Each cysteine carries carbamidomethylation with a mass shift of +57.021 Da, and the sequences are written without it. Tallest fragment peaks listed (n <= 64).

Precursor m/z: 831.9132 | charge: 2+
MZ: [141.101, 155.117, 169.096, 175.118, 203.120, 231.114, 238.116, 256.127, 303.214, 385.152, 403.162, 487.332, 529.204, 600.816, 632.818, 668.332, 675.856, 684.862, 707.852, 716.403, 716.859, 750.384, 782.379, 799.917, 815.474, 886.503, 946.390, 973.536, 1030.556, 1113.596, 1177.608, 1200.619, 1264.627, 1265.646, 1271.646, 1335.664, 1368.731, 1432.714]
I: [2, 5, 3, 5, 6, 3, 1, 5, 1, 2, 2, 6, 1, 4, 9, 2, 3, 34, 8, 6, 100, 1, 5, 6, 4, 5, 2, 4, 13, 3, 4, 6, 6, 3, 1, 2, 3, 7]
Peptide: VMPASM[Oxidation]GSAVNDALKR
Match probability: 0.99
PTMs: oxidation on M6
Molecular formula: C68H119N21O23S2
Precursor mass error: -6.7 ppm
Share of listed intensity explained: 93%
Backbone bonds with an ion: 13 of 15
Taxon: Homo sapiens
Peak assignments: 141.10 (int. PA-CO); 169.10 (int. PA); 175.12 (y1); 203.12 (a2); 231.11 (b2); 238.12 (int. PAS-H2O); 256.13 (int. PAS); 303.21 (y2); 403.16 (int. PASM[Oxidation]); 487.33 (y4); 600.82 (y12-CH4SO 2+); 632.82 (y12 2+); 668.33 (y13 2+); 684.86 (y14-CH4SO 2+); 707.85 (y14-H2O 2+); 716.40 (y6); 716.86 (y14 2+); 750.38 (y15-CH4SO 2+); 782.38 (y15 2+); 799.92 (parent-CH4SO 2+); 815.47 (y7); 886.50 (y8); 973.54 (y9); 1030.56 (y10); 1113.60 (y11-CH4SO); 1177.61 (y11); 1200.62 (y12-CH4SO); 1264.63 (y12); 1335.66 (y13); 1432.71 (y14)

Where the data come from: Taxon: Homo sapiens. Acquired with HCD fragmentation.